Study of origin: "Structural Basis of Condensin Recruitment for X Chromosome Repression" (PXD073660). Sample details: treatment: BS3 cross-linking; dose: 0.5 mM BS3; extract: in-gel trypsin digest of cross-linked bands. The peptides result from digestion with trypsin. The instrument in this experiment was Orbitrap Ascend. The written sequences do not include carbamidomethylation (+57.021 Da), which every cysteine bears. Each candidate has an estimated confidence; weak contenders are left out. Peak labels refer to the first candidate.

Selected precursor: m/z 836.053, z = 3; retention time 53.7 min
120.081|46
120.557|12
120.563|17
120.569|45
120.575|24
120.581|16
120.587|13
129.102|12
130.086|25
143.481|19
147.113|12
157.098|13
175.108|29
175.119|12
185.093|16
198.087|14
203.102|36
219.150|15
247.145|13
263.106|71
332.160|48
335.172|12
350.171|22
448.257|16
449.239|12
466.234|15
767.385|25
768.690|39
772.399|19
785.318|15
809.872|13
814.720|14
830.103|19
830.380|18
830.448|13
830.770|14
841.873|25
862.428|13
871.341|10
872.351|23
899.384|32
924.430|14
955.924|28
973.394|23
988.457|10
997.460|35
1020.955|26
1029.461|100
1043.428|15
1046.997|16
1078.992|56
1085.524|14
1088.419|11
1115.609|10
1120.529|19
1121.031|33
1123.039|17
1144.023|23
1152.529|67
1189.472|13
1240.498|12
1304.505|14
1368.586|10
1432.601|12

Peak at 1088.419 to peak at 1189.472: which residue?
The spacing comes out at 101.053. That corresponds to threonine (T), residue mass 101.048.

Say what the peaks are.
* 147.11 = y1 +K
* 466.23 = y4 +STM
* 785.32 = y7 +GM(ox)D
* 872.35 = y8 +S
* 973.39 = y9 +T
* 1088.42 = y10 +D
* 1189.47 = y11 +T
* 1304.51 = y12 +D
* 1432.60 = y13 +K
* 841.87 = y15²⁺ +HL
* 899.38 = y16²⁺ +D
* 955.92 = y17²⁺ +L
* 1029.46 = y18²⁺ +F
* 1078.99 = y19²⁺ +V
* 1152.53 = y20²⁺ +F
* 768.69 = y20³⁺
* 203.10 = b2 +TT
* 350.17 = b3 +F
* 449.24 = b4 +V
* 767.39 = b13²⁺
* 1020.96 = b18²⁺
* 129.10 = y1-H2O
* 130.09 = y1-NH3
* 1240.50 = y12-CH4SO
* 1368.59 = y13-CH4SO
* 809.87 = y15-CH4SO²⁺
* 997.46 = y18-CH4SO²⁺
* 1047.00 = y19-CH4SO²⁺
* 1120.53 = y20-CH4SO²⁺
* 1144.02 = y20-NH3²⁺
* 185.09 = b2-H2O
* 332.16 = b3-H2O
* 175.11 = a2
* 814.72 = parent-CH4SO³⁺
* 830.38 = parent-NH3³⁺
* 219.15 = internal FV-CO
* 247.15 = internal FV
* 120.08 = imm F
* 1121.03 = y20-CH4SO²⁺ isotope

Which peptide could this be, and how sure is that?
- TTFVFLDHLKDTDTSGM(ox)DSTMK (very high)